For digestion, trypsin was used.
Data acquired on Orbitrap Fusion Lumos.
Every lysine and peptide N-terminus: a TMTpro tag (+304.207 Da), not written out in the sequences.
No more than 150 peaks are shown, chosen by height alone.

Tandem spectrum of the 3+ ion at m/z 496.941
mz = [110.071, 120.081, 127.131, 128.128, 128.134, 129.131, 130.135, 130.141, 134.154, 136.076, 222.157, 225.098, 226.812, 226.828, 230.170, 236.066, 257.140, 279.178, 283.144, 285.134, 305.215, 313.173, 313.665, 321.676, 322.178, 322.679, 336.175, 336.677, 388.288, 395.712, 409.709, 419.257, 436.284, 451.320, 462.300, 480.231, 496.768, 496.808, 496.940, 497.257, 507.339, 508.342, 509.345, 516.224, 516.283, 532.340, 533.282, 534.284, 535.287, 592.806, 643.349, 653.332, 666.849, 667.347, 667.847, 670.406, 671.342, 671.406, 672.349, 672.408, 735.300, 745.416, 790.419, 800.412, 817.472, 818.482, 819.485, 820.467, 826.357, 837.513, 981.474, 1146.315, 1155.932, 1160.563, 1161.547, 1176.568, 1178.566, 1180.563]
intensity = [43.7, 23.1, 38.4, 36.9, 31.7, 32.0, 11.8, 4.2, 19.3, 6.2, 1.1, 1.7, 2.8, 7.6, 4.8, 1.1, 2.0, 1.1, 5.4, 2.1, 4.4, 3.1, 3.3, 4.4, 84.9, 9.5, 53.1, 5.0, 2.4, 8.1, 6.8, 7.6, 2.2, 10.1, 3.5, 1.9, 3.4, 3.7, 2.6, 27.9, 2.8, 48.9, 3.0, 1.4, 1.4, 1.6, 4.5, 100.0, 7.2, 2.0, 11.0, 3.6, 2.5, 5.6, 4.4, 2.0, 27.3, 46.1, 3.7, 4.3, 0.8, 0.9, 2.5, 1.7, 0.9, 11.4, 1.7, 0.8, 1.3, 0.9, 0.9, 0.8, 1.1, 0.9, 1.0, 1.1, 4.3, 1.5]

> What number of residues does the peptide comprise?
7 residues long.

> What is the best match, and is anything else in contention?
1. NDHFYGK	confident

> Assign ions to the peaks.
m/z 110.071: imm H
m/z 120.081: imm F
m/z 127.131: reporter
m/z 128.128: reporter
m/z 128.134: reporter
m/z 129.131: reporter
m/z 130.135: reporter
m/z 130.141: reporter
m/z 134.154: reporter
m/z 136.076: imm Y
m/z 257.140: int HF-CO
m/z 285.134: int HF
m/z 305.215: whole tag
m/z 336.175: b3++
m/z 336.677: b3++ M+1
m/z 409.709: b4++
m/z 419.257: b1
m/z 451.320: y1
m/z 496.940: precursor+++
m/z 508.342: y2
m/z 509.345: y2 M+1
m/z 534.284: b2
m/z 535.287: b2 M+1
m/z 643.349: a3
m/z 653.332: b3-H2O
m/z 671.342: b3
m/z 671.406: y3
m/z 672.349: b3 M+1
m/z 672.408: y3 M+1
m/z 981.474: b5

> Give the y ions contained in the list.
y1, y2 and y3.

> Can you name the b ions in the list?
b1, b2, b3, b4 and b5.

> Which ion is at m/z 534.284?
At m/z 534.284: b2, corresponding to the first 2 residues (ND), charge 1+.